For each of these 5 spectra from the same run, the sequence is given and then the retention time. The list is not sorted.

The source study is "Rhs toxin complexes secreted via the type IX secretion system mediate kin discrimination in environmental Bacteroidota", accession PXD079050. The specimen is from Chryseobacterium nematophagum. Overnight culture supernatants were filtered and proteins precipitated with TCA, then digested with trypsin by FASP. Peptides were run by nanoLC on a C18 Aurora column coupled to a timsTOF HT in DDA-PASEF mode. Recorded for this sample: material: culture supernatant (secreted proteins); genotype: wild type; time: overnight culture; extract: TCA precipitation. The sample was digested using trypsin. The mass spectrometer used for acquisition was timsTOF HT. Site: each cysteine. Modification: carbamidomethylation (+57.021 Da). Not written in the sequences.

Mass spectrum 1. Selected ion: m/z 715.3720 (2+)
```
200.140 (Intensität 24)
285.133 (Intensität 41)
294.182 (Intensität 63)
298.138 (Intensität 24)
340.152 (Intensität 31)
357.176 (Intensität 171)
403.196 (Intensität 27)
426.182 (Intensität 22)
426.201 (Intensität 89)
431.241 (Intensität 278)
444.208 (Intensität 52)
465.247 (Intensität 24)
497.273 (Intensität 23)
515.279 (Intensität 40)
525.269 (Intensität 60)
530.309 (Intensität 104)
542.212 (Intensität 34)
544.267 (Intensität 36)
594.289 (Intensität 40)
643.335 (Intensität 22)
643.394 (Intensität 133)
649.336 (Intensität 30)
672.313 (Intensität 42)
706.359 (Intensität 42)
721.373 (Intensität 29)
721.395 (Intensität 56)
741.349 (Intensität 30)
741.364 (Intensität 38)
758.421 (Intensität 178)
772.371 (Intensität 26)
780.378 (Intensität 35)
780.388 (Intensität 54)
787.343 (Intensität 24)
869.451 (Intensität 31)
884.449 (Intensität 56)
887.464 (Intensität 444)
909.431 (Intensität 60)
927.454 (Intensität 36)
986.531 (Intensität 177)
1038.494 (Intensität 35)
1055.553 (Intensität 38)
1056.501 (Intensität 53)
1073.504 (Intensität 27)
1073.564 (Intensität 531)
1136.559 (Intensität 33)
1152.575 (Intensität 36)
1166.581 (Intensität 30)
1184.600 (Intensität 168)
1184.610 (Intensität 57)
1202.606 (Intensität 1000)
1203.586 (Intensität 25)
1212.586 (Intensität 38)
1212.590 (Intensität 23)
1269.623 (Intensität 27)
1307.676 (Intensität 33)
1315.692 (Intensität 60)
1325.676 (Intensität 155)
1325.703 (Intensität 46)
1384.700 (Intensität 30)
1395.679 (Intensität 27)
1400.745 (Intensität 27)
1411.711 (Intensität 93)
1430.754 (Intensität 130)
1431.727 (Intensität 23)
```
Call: NIESVEDLVHFK
Estimated confidence: 0.99
Runners-up: none
Annotation:
```
200.140 (Intensität 24) "a2+"
285.133 (Intensität 41) "int(HF)"
294.182 (Intensität 63) "y2+"
298.138 (Intensität 24) "?"
340.152 (Intensität 31) "b3-NH3+"
357.176 (Intensität 171) "b3+"
403.196 (Intensität 27) "?"
426.182 (Intensität 22) "?"
426.201 (Intensität 89) "b4-H2O+"
431.241 (Intensität 278) "y3+"
444.208 (Intensität 52) "b4+"
465.247 (Intensität 24) "int(DLVH)"
497.273 (Intensität 23) "?"
515.279 (Intensität 40) "?"
525.269 (Intensität 60) "b5-H2O+"
530.309 (Intensität 104) "y4+"
542.212 (Intensität 34) "?"
544.267 (Intensität 36) "?"
594.289 (Intensität 40) "?"
643.335 (Intensität 22) "?"
643.394 (Intensität 133) "y5+"
649.336 (Intensität 30) "?"
672.313 (Intensität 42) "?"
706.359 (Intensität 42) "precursor-H2O++"
721.373 (Intensität 29) "?"
721.395 (Intensität 56) "?"
741.349 (Intensität 30) "?"
741.364 (Intensität 38) "?"
758.421 (Intensität 178) "y6+"
772.371 (Intensität 26) "?"
780.378 (Intensität 35) "?"
780.388 (Intensität 54) "?"
787.343 (Intensität 24) "b7+"
869.451 (Intensität 31) "y7-H2O+"
884.449 (Intensität 56) "?"
887.464 (Intensität 444) "y7+"
909.431 (Intensität 60) "?"
927.454 (Intensität 36) "?"
986.531 (Intensität 177) "y8+"
1038.494 (Intensität 35) "?"
1055.553 (Intensität 38) "y9-H2O+"
1056.501 (Intensität 53) "?"
1073.504 (Intensität 27) "?"
1073.564 (Intensität 531) "y9+"
1136.559 (Intensität 33) "b10+"
1152.575 (Intensität 36) "?"
1166.581 (Intensität 30) "?"
1184.600 (Intensität 168) "y10-H2O+"
1184.610 (Intensität 57) "?"
1202.606 (Intensität 1000) "y10+"
1203.586 (Intensität 25) "?"
1212.586 (Intensität 38) "?"
1212.590 (Intensität 23) "?"
1269.623 (Intensität 27) "?"
1307.676 (Intensität 33) "?"
1315.692 (Intensität 60) "y11+"
1325.676 (Intensität 155) "?"
1325.703 (Intensität 46) "?"
1384.700 (Intensität 30) "?"
1395.679 (Intensität 27) "?"
1400.745 (Intensität 27) "?"
1411.711 (Intensität 93) "?"
1430.754 (Intensität 130) "?"
1431.727 (Intensität 23) "?"
```
tR = 45.4 min

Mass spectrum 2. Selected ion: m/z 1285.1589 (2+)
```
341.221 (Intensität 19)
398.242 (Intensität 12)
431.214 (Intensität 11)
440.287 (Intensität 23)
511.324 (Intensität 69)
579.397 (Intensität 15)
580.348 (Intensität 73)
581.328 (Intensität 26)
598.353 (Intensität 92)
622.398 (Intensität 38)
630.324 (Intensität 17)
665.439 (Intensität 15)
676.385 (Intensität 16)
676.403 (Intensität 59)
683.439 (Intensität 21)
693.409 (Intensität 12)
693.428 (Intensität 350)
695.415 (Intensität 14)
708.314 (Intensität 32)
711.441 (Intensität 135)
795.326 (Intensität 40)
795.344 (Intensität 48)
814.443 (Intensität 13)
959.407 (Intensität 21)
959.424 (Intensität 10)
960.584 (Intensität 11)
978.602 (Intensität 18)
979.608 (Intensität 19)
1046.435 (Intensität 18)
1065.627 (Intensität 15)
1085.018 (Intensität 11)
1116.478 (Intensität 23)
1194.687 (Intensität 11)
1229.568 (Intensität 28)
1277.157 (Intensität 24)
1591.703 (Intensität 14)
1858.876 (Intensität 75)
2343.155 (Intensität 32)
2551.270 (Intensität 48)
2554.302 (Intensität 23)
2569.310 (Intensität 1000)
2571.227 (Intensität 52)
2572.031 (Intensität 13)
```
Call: IINVASIPGLSFQLASYSSNNSMR
Estimated confidence: 0.99
Runners-up: none
Annotation:
```
341.221 (Intensität 19) "b3+"
398.242 (Intensität 12) "int(INVA)"
431.214 (Intensität 11) "?"
440.287 (Intensität 23) "b4+"
511.324 (Intensität 69) "b5+"
579.397 (Intensität 15) "?"
580.348 (Intensität 73) "b6-H2O+"
581.328 (Intensität 26) "b6-NH3+"
598.353 (Intensität 92) "b6+"
622.398 (Intensität 38) "?"
630.324 (Intensität 17) "int(PGLSFQ)"
665.439 (Intensität 15) "?"
676.385 (Intensität 16) "?"
676.403 (Intensität 59) "?"
683.439 (Intensität 21) "?"
693.409 (Intensität 12) "?"
693.428 (Intensität 350) "b7-H2O+"
695.415 (Intensität 14) "?"
708.314 (Intensität 32) "y6+"
711.441 (Intensität 135) "b7+"
795.326 (Intensität 40) "?"
795.344 (Intensität 48) "y7+"
814.443 (Intensität 13) "?"
959.407 (Intensität 21) "?"
959.424 (Intensität 10) "?"
960.584 (Intensität 11) "b10-H2O+"
978.602 (Intensität 18) "b10+"
979.608 (Intensität 19) "b10+ 13C"
1046.435 (Intensität 18) "?"
1065.627 (Intensität 15) "b11+"
1085.018 (Intensität 11) "?"
1116.478 (Intensität 23) "y10+"
1194.687 (Intensität 11) "b12-H2O+"
1229.568 (Intensität 28) "y11+"
1277.157 (Intensität 24) "?"
1591.703 (Intensität 14) "y14+"
1858.876 (Intensität 75) "y17+"
2343.155 (Intensität 32) "y22+"
2551.270 (Intensität 48) "?"
2554.302 (Intensität 23) "?"
2569.310 (Intensität 1000) "precursor+"
2571.227 (Intensität 52) "?"
2572.031 (Intensität 13) "?"
```
tR = 61.3 min

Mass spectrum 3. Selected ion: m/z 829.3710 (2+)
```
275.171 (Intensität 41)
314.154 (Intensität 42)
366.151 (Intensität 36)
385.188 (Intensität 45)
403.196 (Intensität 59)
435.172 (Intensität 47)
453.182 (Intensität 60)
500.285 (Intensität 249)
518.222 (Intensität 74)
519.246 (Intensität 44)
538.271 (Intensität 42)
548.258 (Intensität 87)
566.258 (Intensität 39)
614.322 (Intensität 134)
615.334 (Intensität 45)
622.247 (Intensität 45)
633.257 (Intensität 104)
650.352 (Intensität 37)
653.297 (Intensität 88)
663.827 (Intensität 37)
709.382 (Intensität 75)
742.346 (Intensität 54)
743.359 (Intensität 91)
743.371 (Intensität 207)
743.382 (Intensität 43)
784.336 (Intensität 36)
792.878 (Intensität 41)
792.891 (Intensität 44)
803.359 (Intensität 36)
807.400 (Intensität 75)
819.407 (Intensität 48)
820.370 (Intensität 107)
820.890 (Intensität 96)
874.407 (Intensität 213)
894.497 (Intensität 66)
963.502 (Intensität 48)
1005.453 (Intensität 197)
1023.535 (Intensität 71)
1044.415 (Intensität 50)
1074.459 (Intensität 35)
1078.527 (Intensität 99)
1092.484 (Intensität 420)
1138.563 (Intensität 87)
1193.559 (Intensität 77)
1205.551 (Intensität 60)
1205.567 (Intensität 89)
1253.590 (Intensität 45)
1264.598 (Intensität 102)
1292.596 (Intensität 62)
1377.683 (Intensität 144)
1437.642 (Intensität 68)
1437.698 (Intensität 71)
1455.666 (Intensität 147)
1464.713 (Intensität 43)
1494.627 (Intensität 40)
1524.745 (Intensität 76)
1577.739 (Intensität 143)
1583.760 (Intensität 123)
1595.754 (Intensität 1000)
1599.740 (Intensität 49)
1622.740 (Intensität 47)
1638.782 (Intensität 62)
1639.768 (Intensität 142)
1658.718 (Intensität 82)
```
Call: MAYSLSMMENPQQK
Estimated confidence: 0.99
Runners-up: none
Annotation:
```
275.171 (Intensität 41) "y2+"
314.154 (Intensität 42) "?"
366.151 (Intensität 36) "b3+"
385.188 (Intensität 45) "?"
403.196 (Intensität 59) "?"
435.172 (Intensität 47) "b4-H2O+"
453.182 (Intensität 60) "b4+"
500.285 (Intensität 249) "y4+"
518.222 (Intensität 74) "?"
519.246 (Intensität 44) "?"
538.271 (Intensität 42) "a5+"
548.258 (Intensität 87) "b5-H2O+"
566.258 (Intensität 39) "b5+"
614.322 (Intensität 134) "y5+"
615.334 (Intensität 45) "?"
622.247 (Intensität 45) "?"
633.257 (Intensität 104) "?"
650.352 (Intensität 37) "?"
653.297 (Intensität 88) "b6+"
663.827 (Intensität 37) "?"
709.382 (Intensität 75) "?"
742.346 (Intensität 54) "?"
743.359 (Intensität 91) "?"
743.371 (Intensität 207) "y6+"
743.382 (Intensität 43) "?"
784.336 (Intensität 36) "b7+"
792.878 (Intensität 41) "?"
792.891 (Intensität 44) "?"
803.359 (Intensität 36) "?"
807.400 (Intensität 75) "?"
819.407 (Intensität 48) "?"
820.370 (Intensität 107) "precursor-H2O++"
820.890 (Intensität 96) "?"
874.407 (Intensität 213) "y7+"
894.497 (Intensität 66) "?"
963.502 (Intensität 48) "?"
1005.453 (Intensität 197) "y8+"
1023.535 (Intensität 71) "?"
1044.415 (Intensität 50) "b9+"
1074.459 (Intensität 35) "y9-H2O+"
1078.527 (Intensität 99) "?"
1092.484 (Intensität 420) "y9+"
1138.563 (Intensität 87) "?"
1193.559 (Intensität 77) "?"
1205.551 (Intensität 60) "?"
1205.567 (Intensität 89) "y10+"
1253.590 (Intensität 45) "?"
1264.598 (Intensität 102) "?"
1292.596 (Intensität 62) "y11+"
1377.683 (Intensität 144) "?"
1437.642 (Intensität 68) "y12-H2O+"
1437.698 (Intensität 71) "?"
1455.666 (Intensität 147) "y12+"
1464.713 (Intensität 43) "?"
1494.627 (Intensität 40) "b13-NH3+"
1524.745 (Intensität 76) "?"
1577.739 (Intensität 143) "?"
1583.760 (Intensität 123) "?"
1595.754 (Intensität 1000) "?"
1599.740 (Intensität 49) "?"
1622.740 (Intensität 47) "?"
1638.782 (Intensität 62) "?"
1639.768 (Intensität 142) "?"
1658.718 (Intensität 82) "?"
```
tR = 38.2 min

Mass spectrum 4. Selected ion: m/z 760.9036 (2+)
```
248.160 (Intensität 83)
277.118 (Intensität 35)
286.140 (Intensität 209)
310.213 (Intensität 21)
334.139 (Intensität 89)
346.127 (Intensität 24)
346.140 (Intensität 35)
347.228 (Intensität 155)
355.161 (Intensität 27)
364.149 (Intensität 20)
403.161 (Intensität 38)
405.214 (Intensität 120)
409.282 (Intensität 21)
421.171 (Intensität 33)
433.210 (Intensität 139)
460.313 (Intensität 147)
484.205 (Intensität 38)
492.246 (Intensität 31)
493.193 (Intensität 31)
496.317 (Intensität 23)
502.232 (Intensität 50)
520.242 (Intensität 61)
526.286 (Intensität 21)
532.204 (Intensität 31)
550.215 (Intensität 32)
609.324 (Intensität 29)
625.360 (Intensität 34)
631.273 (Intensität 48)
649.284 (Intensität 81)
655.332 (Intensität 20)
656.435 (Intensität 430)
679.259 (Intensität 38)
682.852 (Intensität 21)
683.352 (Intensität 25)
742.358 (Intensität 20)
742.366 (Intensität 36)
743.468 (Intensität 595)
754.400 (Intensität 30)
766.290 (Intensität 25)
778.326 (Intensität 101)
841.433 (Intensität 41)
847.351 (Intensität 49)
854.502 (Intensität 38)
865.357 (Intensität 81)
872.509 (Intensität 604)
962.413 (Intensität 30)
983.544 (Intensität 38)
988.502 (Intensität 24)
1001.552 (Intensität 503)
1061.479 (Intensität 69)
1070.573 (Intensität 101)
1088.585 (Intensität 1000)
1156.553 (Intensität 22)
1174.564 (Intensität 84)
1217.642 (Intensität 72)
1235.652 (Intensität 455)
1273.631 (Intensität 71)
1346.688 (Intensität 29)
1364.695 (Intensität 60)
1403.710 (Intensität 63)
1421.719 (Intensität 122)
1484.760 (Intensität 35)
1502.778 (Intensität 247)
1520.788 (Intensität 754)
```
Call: VGEFSEESPVLVTK
Estimated confidence: 0.99
Runners-up: none
Annotation:
```
248.160 (Intensität 83) "y2+"
277.118 (Intensität 35) "int(EF)"
286.140 (Intensität 209) "b3+"
310.213 (Intensität 21) "int(PVL)"
334.139 (Intensität 89) "int(GEF)"
346.127 (Intensität 24) "int(SEE)"
346.140 (Intensität 35) "int(EFS-H2O)"
347.228 (Intensität 155) "y3+"
355.161 (Intensität 27) "?"
364.149 (Intensität 20) "int(EFS)"
403.161 (Intensität 38) "?"
405.214 (Intensität 120) "a4+"
409.282 (Intensität 21) "int(PVLV)"
421.171 (Intensität 33) "int(GEFS)"
433.210 (Intensität 139) "b4+"
460.313 (Intensität 147) "y4+"
484.205 (Intensität 38) "?"
492.246 (Intensität 31) "a5+"
493.193 (Intensität 31) "int(EFSE)"
496.317 (Intensität 23) "?"
502.232 (Intensität 50) "b5-H2O+"
520.242 (Intensität 61) "b5+"
526.286 (Intensität 21) "?"
532.204 (Intensität 31) "?"
550.215 (Intensität 32) "?"
609.324 (Intensität 29) "y11-H2O++"
625.360 (Intensität 34) "?"
631.273 (Intensität 48) "b6-H2O+"
649.284 (Intensität 81) "b6+"
655.332 (Intensität 20) "?"
656.435 (Intensität 430) "y6+"
679.259 (Intensität 38) "?"
682.852 (Intensität 21) "y12++"
683.352 (Intensität 25) "y12++ 13C"
742.358 (Intensität 20) "?"
742.366 (Intensität 36) "?"
743.468 (Intensität 595) "y7+"
754.400 (Intensität 30) "?"
766.290 (Intensität 25) "?"
778.326 (Intensität 101) "b7+"
841.433 (Intensität 41) "?"
847.351 (Intensität 49) "b8-H2O+"
854.502 (Intensität 38) "y8-H2O+"
865.357 (Intensität 81) "b8+"
872.509 (Intensität 604) "y8+"
962.413 (Intensität 30) "b9+"
983.544 (Intensität 38) "y9-H2O+"
988.502 (Intensität 24) "?"
1001.552 (Intensität 503) "y9+"
1061.479 (Intensität 69) "b10+"
1070.573 (Intensität 101) "y10-H2O+"
1088.585 (Intensität 1000) "y10+"
1156.553 (Intensität 22) "b11-H2O+"
1174.564 (Intensität 84) "b11+"
1217.642 (Intensität 72) "y11-H2O+"
1235.652 (Intensität 455) "y11+"
1273.631 (Intensität 71) "b12+"
1346.688 (Intensität 29) "y12-H2O+"
1364.695 (Intensität 60) "y12+"
1403.710 (Intensität 63) "y13-H2O+"
1421.719 (Intensität 122) "y13+"
1484.760 (Intensität 35) "?"
1502.778 (Intensität 247) "?"
1520.788 (Intensität 754) "precursor+"
```
tR = 37.5 min

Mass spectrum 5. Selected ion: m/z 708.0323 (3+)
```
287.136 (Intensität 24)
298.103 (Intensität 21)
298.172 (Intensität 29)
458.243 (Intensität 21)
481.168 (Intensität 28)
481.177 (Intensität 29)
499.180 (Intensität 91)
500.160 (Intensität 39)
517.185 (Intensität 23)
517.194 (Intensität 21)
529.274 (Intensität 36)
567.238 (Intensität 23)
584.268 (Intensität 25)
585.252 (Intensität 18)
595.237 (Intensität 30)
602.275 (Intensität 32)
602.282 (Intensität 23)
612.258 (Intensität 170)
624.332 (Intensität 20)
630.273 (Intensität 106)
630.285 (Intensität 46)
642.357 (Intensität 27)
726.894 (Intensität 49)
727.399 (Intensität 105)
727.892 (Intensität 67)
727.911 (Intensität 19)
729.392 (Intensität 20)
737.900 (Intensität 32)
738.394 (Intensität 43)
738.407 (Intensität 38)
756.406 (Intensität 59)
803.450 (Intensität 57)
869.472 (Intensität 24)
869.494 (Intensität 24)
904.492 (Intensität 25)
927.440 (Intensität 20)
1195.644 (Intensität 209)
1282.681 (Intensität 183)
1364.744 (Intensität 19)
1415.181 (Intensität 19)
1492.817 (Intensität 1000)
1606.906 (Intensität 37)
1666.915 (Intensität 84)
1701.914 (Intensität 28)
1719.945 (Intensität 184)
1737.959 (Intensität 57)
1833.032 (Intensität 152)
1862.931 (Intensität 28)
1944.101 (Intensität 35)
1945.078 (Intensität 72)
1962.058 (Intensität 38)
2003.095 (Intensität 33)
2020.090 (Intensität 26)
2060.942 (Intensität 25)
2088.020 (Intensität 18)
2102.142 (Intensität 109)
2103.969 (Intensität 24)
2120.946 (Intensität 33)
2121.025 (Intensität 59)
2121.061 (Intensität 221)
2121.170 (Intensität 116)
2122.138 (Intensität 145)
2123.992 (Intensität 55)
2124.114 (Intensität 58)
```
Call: EGESNIPISPTQINLASSHK
Estimated confidence: 0.99
Runners-up: none
Annotation:
```
287.136 (Intensität 24) "?"
298.103 (Intensität 21) "b3-H2O+"
298.172 (Intensität 29) "?"
458.243 (Intensität 21) "y4+"
481.168 (Intensität 28) "?"
481.177 (Intensität 29) "?"
499.180 (Intensität 91) "b5-H2O+"
500.160 (Intensität 39) "b5-NH3+"
517.185 (Intensität 23) "b5+"
517.194 (Intensität 21) "?"
529.274 (Intensität 36) "y5+"
567.238 (Intensität 23) "?"
584.268 (Intensität 25) "?"
585.252 (Intensität 18) "?"
595.237 (Intensität 30) "?"
602.275 (Intensität 32) "?"
602.282 (Intensität 23) "a6+"
612.258 (Intensität 170) "b6-H2O+"
624.332 (Intensität 20) "int(PISPTQ)"
630.273 (Intensität 106) "b6+"
630.285 (Intensität 46) "?"
642.357 (Intensität 27) "y6+"
726.894 (Intensität 49) "?"
727.399 (Intensität 105) "?"
727.892 (Intensität 67) "?"
727.911 (Intensität 19) "?"
729.392 (Intensität 20) "?"
737.900 (Intensität 32) "y14-H2O++"
738.394 (Intensität 43) "y7-H2O+"
738.407 (Intensität 38) "y14-H2O++ 13C"
756.406 (Intensität 59) "y7+"
803.450 (Intensität 57) "y15++"
869.472 (Intensität 24) "?"
869.494 (Intensität 24) "y8+"
904.492 (Intensität 25) "?"
927.440 (Intensität 20) "b9+"
1195.644 (Intensität 209) "y11+"
1282.681 (Intensität 183) "y12+"
1364.744 (Intensität 19) "?"
1415.181 (Intensität 19) "?"
1492.817 (Intensität 1000) "y14+"
1606.906 (Intensität 37) "?"
1666.915 (Intensität 84) "?"
1701.914 (Intensität 28) "y16-H2O+"
1719.945 (Intensität 184) "y16+"
1737.959 (Intensität 57) "?"
1833.032 (Intensität 152) "?"
1862.931 (Intensität 28) "?"
1944.101 (Intensität 35) "?"
1945.078 (Intensität 72) "?"
1962.058 (Intensität 38) "?"
2003.095 (Intensität 33) "?"
2020.090 (Intensität 26) "?"
2060.942 (Intensität 25) "?"
2088.020 (Intensität 18) "?"
2102.142 (Intensität 109) "?"
2103.969 (Intensität 24) "?"
2120.946 (Intensität 33) "?"
2121.025 (Intensität 59) "?"
2121.061 (Intensität 221) "?"
2121.170 (Intensität 116) "?"
2122.138 (Intensität 145) "?"
2123.992 (Intensität 55) "?"
2124.114 (Intensität 58) "?"
```
tR = 39.1 min